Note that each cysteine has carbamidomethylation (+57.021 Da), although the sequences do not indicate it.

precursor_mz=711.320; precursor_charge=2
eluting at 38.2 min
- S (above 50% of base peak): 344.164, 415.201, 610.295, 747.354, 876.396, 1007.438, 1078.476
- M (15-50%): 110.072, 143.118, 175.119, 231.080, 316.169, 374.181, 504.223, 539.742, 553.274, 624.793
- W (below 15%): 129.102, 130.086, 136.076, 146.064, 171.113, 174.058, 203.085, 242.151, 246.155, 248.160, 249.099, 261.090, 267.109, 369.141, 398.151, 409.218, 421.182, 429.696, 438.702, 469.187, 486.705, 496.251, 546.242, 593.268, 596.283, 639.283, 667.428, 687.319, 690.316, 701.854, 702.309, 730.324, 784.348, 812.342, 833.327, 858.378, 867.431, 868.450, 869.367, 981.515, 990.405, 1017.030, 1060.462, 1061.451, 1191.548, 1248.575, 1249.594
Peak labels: 175.119 [y1], 246.155 [y2], 409.218 [y3], 496.251 [y4], 553.274 [y5], 610.295 [y6], 747.354 [y7], 374.181 [y7++], 876.396 [y8], 438.702 [y8++], 1007.438 [y9], 504.223 [y9++], 1078.476 [y10], 539.742 [y10++], 1191.548 [y11], 596.283 [y11++], 1248.575 [y12], 624.793 [y12++], 174.058 [b1], 231.080 [b2], 344.164 [b3], 415.201 [b4], 546.242 [b5], 812.342 [b7], 869.367 [b8], 593.268 [y6-NH3], 730.324 [y7-NH3], 858.378 [y8-H2O], 429.696 [y8-H2O++], 990.405 [y9-NH3], 1060.462 [y10-H2O], 1061.451 [y10-NH3], 146.064 [a1], 203.085 [a2], 316.169 [a3], 784.348 [a7], 702.309 [precursor-H2O++], 143.118 [int. GL-CO], 171.113 [int. GL], 242.151 [int. GLA], 249.099 [int. EH-H2O], 261.090 [int. ME], 267.109 [int. EH], 398.151 [int. MEH], 469.187 [int. AMEH], 110.072 [Imm-H], 136.076 [Imm-Y]
Proposed peptide: [+42.0106]-MGLAMEHGGSYAR
ID confidence: secure, 99%
Modified residues: acetylation on the N-terminus
Elemental formula: C59H92N18O19S2
Monoisotopic mass: 1420.6228 Da
Protein match: Plasmalemma vesicle-associated protein (PLVAP, Q9BX97)
Location: 1-13
Species: Homo sapiens
Neutral mass: 1420.625 Da

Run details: The sample material stems from Homo sapiens. Digestion protease: trypsin. The peptide ions were fragmented by HCD.